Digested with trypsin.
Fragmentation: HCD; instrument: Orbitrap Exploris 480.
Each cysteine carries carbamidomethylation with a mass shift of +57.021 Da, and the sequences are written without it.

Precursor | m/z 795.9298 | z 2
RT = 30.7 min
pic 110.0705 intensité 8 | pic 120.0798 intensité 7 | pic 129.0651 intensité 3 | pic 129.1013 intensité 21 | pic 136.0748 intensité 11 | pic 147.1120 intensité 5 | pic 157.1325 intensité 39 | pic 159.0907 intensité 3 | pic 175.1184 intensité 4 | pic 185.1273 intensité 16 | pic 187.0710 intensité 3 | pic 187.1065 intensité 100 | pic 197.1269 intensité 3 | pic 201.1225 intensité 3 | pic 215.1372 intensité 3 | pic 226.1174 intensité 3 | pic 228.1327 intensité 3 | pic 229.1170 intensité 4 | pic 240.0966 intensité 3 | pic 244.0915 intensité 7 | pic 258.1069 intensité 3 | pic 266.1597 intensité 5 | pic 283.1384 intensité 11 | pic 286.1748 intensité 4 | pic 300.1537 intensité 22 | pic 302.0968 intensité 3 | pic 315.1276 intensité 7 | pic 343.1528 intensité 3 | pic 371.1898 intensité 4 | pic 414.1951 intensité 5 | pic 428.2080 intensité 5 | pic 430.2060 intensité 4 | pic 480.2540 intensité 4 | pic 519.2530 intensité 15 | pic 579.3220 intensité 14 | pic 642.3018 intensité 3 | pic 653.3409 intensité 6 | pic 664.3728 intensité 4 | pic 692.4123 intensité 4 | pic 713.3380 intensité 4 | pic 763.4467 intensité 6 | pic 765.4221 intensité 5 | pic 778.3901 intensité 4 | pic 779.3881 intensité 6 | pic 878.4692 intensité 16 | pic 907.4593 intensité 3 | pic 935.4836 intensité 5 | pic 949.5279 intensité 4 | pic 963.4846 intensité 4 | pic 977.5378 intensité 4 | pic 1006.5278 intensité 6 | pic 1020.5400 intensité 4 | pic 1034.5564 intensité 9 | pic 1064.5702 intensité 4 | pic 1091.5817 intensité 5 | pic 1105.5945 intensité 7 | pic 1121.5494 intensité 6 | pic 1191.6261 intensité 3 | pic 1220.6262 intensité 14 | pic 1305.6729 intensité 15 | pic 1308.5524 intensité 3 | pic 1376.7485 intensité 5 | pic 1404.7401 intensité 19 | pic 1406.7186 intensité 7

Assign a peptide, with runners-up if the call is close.
AIDAGVDAIHKVDVPA
Assignment confidence: near certain, 99%

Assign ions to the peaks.
187.1065 -> y2, 286.1748 -> y3, 765.4221 -> y7, 1064.5702 -> y10, 1406.7186 -> y14, 185.1273 -> b2, 300.1537 -> b3, 371.1898 -> b4, 428.2080 -> b5, 642.3018 -> b7, 713.3380 -> b8, 963.4846 -> b10, 1091.5817 -> b11, 1305.6729 -> b13, 653.3409 -> b13++, 1404.7401 -> b14, 157.1325 -> a2, 935.4836 -> a10, 1376.7485 -> a14, 129.0651 -> AG internal, 187.0710 -> DA internal, 197.1269 -> VP internal, 201.1225 -> ID-CO internal, 228.1327 -> AGV internal, 229.1170 -> ID internal, 244.0915 -> DAG internal, 266.1597 -> HK internal, 480.2540 -> HKVD internal, 110.0705 -> imm(H)

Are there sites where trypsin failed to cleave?
Count: 1. Location: after K11.

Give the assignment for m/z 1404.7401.
Peak m/z 1404.7401 -> b14: the first 14 residues (AIDAGVDAIHKVDV), charge 1+.

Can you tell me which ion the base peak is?
Identity of m/z 187.1065: y2 - the last 2 residues (PA), charge 1+.